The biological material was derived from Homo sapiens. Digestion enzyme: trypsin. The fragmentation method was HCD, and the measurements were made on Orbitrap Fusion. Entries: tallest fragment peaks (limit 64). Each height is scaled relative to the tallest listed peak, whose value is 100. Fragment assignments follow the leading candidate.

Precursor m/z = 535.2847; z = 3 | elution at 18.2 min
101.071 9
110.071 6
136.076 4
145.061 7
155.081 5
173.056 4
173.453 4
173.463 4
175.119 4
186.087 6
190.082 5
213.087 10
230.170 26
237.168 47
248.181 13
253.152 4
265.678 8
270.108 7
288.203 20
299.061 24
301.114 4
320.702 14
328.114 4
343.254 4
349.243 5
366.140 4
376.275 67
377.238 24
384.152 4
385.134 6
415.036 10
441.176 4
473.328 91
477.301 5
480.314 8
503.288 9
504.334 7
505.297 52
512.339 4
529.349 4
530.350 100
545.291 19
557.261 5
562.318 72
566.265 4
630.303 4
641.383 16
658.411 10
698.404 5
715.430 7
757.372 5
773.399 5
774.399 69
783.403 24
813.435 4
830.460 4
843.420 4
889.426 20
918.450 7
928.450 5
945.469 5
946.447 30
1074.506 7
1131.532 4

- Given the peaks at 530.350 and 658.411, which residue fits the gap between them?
  The spacing comes out at 128.061. That corresponds to glutamine (Q), residue mass 128.059.

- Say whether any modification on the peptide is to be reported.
  Yes, record a TMT 6/10/11-plex tag on the N-terminus, deamidation on N6 and a TMT 6/10/11-plex tag on K11.

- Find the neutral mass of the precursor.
  In daltons, 1602.832, from (m/z − 1.00728) × 3.

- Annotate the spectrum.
  y3 at 530.350 | y2 at 473.328 | b3 at 562.318 | b5 at 774.399 | y1 at 376.275 | b2 at 505.297 | y2++ at 237.168 | b7 at 946.447 | cleaved tag at 230.170 | b1 at 377.238 | b6 at 889.426 | b3-NH3 at 545.291 | y4-NH3 at 641.383 | internal-PD at 213.087 | y4 at 658.411 | immonium Q at 101.071 | y3++ at 265.678 | internal-GPD at 270.108 | b8 at 1074.506 | internal-N(deam)G-CO at 145.061 | a7 at 918.450 | y5 at 715.430 | internal-GPDN(deam) at 385.134 | internal-QG at 186.087 | a2 at 477.301 | b5-NH3 at 757.372 | internal-GP at 155.081 | y5-NH3 at 698.404 | a1 at 349.243 | internal-N(deam)GQ at 301.114 | y3-H2O at 512.339 | internal-N(deam)G at 173.056 | y6 at 830.460 | b9 at 1131.532 | internal-PDN(deam) at 328.114 | y6-NH3 at 813.435

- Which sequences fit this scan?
  (tmt)-FQGPDN(deam)GQGPK(tmt) - 0.99

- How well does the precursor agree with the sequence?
  The computed m/z is 535.2875; the error is therefore -5.3 ppm.

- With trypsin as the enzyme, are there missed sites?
  No site was missed.